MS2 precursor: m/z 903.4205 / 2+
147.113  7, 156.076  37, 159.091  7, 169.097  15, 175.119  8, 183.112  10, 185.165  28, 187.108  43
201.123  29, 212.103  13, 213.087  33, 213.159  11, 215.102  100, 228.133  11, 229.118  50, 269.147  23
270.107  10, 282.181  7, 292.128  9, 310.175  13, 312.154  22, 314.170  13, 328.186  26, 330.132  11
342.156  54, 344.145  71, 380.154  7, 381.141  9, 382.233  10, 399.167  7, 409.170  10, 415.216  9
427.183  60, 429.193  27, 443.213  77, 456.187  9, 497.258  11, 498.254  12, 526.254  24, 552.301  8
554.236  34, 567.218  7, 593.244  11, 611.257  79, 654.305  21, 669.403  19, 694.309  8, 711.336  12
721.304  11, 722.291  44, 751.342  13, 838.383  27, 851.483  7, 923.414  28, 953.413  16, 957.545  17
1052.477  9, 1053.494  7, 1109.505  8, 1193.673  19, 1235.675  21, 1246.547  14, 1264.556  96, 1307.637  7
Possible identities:
1. VDIDVPDVDVQGPDWH	confident, 99%
PTMs: none
Molecular formula: C80H116N20O28
Monoisotopic mass: 1804.8268 Da
Backbone bonds with an ion: 11 of 15
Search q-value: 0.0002
Source protein: Neuroblast differentiation-associated protein AHNAK (AHNAK, Q09666)
Protein's organism: Homo sapiens
Cleavage: one end was not made by the enzyme
Residues the ladder does not order: V1-D2, P6-D7, V10-Q11, P13-D14
Annotation: y(1)+ (156.08) | y(2)+ (342.16) | y(4)+ (554.24) | y(5)+ (611.26) | y(7)+ (838.38) | y(8)+ (953.41) | y(9)+ (1052.48) | y(11)+ (1264.56) | b(2)+ (215.10) | b(3)+ (328.19) | b(4)+ (443.21) | y(5)-H2O+ (593.24) | y(6)-H2O+ (721.30) | y(6)-NH3+ (722.29) | y(11)-H2O+ (1246.55) | b(3)-H2O+ (310.18) | a(2)+ (187.11) | a(4)+ (415.22) | DI-CO internal (201.12) | PD internal (213.09) | VQ internal (228.13) | DI internal (229.12) | GPD internal (270.11) | DVP internal (312.15) | VDV internal (314.17) | DVD internal (330.13) | DID internal (344.15) | PDW internal (399.17) | DVPD internal (427.18) | GPDW internal (456.19) | PDVDV internal (526.25) | PDVDVQ internal (654.31) | W immonium (159.09)

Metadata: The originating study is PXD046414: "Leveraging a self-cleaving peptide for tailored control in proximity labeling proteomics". Biological source: Homo sapiens. The sample: material: cells; extract: streptavidin pull-down of biotinylated proteins. Proteins were subjected to digestion with trypsin. Instrument: Q Exactive HF. Peaks come from MaxQuant's processed lists, in which most multiply charged fragments are given as 1+.